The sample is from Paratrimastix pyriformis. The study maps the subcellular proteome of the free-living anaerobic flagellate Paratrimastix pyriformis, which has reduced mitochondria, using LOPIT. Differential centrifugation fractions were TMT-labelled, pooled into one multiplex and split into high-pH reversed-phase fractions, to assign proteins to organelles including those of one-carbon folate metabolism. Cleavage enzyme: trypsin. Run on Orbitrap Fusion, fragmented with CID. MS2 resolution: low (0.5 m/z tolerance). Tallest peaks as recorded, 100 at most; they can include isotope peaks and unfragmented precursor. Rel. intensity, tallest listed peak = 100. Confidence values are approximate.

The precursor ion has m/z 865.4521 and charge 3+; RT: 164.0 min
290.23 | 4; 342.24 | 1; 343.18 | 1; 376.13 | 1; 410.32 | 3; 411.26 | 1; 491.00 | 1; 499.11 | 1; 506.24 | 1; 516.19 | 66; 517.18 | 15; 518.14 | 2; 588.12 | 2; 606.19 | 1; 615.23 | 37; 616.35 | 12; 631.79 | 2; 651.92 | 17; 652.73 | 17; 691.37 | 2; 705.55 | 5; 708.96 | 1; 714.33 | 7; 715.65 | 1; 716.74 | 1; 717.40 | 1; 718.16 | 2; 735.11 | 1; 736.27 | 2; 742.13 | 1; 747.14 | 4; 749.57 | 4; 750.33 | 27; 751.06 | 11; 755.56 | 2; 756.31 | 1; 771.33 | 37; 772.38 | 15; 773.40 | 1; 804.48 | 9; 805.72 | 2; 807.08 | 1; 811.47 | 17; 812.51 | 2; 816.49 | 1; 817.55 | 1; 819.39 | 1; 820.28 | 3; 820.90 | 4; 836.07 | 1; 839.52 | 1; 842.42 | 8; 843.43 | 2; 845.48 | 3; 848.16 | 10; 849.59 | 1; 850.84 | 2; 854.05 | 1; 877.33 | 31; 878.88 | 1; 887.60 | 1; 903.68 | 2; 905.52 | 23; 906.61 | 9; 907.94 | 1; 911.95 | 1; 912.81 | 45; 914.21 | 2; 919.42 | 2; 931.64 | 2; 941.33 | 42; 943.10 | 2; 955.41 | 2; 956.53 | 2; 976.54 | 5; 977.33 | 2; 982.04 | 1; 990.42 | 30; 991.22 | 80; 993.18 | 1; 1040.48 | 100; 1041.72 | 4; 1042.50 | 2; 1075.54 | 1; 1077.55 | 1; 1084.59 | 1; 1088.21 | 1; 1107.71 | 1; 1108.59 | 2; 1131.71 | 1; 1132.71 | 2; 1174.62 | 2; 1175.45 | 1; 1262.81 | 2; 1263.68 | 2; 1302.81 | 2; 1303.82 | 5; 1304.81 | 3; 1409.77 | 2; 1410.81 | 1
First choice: [TMT6plex]-LYGGALTPEMFTELAGVVPEDR, probability 99%
Mods: a TMT 6/10/11-plex tag on the N-terminus
Elemental formula: C114[13C]4H185N26[15N]O36S
Monoisotopic mass: 2593.3301 Da
Mass error: +1.7 ppm
Intensity explained: 66%
Backbone bonds with an ion: 12 of 21
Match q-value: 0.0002
Order not shown by the fragments: L1-A5, P8-M10, T12-E13, P19-E20, D21-R22
Matched peaks: 1040.48 is b18^2, 516.19 is y4, 912.81 is b15^2, 941.33 is b16^2, 615.23 is y5, 771.33 is y7, 877.33 is b14^2, 990.42 is b17^2, 905.52 is b7, 811.47 is b13-H2O^2, 517.18 is y4 13C, 772.38 is y7 13C, 616.35 is y5 13C, 906.61 is b7 13C, 804.48 is b6, 842.42 is y8, 714.33 is y6, 705.55 is b11^2, 290.23 is y2, 820.90 is b13^2, 845.48 is y15^2, 843.43 is y8 13C, 1262.81 is b10, 691.37 is b5, 1263.68 is b10 13C